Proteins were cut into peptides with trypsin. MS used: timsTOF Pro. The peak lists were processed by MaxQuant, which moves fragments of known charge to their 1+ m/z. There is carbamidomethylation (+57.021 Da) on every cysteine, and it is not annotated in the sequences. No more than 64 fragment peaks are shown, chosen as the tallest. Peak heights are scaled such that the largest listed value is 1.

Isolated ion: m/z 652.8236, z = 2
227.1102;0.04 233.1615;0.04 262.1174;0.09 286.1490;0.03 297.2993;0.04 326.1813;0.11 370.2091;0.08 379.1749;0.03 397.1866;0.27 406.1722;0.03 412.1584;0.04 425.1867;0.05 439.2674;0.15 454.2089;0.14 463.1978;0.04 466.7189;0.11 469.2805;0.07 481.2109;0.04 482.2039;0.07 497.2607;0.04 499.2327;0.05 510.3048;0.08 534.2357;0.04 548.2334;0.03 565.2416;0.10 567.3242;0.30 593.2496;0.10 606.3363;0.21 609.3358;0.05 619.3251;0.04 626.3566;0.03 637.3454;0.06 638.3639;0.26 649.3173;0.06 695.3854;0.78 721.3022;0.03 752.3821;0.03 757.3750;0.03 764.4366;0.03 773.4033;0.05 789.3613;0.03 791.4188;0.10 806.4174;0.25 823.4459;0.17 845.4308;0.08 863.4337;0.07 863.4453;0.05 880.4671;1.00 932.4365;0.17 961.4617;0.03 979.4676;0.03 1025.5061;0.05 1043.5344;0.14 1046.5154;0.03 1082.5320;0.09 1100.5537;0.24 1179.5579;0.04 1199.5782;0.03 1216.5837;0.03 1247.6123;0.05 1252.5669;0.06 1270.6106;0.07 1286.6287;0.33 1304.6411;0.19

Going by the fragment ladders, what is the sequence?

The 2+ precursor ion, m/z 652.8236, has neutral mass 1303.633 Da.

y ions read from the C-terminal end; the starting point is water plus a proton (19.018):
y2 227.1102: +208.0924 = a gap, perhaps A + H
y3 326.1813: +99.0711 = V
y4 439.2674: +113.0861 = L/I
y5 510.3048: +71.0374 = A
y6 567.3242: +57.0194 = G
y7 638.3639: +71.0397 = A
y8 695.3854: +57.0215 = G
y9 823.4459: +128.0605 = Q
y10 880.4671: +57.0212 = G
y11 1043.5344: +163.0673 = Y
y12 1100.5537: +57.0193 = G
y13 1247.6123: +147.0586 = F
Final y -> MH+: 57.03 = G

b ladder, read from the N-terminal end, beginning with a proton (1.007):
b? 262.1174: +261.1101 = a gap, perhaps F + N
b? 425.1867: +163.0693 = Y
b? 482.2039: +57.0172 = G
b? 979.4676: +497.2637 = residues left unassigned
Step from the final b ion to the whole peptide (MH+ - H2O): 307.16 = residues left unassigned

From these steps alone: GFGYGQGAGALV[gap 208.0924]. I and L are not distinguished.

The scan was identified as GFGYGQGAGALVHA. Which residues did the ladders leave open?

HA accounts for the 208.0924 gap (calc. 208.096).
Total: 1303.631 Da calculated, 1303.633 Da from the precursor.

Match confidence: 99%
Labelled peaks: 880.4671 = y10, 695.3854 = y8, 567.3242 = y6, 397.1866 = a4, 638.3639 = y7, 806.4174 = y9-NH3, 1100.5537 = y12, 1304.6411 = prec, 823.4459 = y9, 439.2674 = y4, 1043.5344 = y11, 454.2089 = a5, 326.1813 = y3, 262.1174 = b3, 510.3048 = y5, 482.2039 = b5, 863.4337 = y10-NH3, 425.1867 = b4, 1247.6123 = y13, 227.1102 = y2, 406.1722 = internal GYGQ, 961.4617 = b11-H2O, 979.4676 = b11, 721.3022 = b8-NH3